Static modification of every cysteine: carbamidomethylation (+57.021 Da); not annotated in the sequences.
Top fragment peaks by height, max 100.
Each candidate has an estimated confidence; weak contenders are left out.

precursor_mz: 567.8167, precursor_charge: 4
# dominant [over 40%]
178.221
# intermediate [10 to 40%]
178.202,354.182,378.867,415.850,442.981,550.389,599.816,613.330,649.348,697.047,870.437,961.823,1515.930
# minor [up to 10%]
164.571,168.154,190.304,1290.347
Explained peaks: [(599.82, "y12++"), (613.33, "b5-NH3"), (649.35, "y13++"), (870.44, "y8")]
Putative peptide: QQFLLK(gg)VVSAAVQAQHSATK
Certainty: 60%
Other candidates: n/a
Precursor neutral mass: 2267.238 Da

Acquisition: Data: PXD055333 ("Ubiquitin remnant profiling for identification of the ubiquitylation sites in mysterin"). This sample is of Homo sapiens origin. Protein digestion was performed with trypsin. Spectra were acquired by HCD fragmentation; the instrument was Orbitrap Fusion Lumos.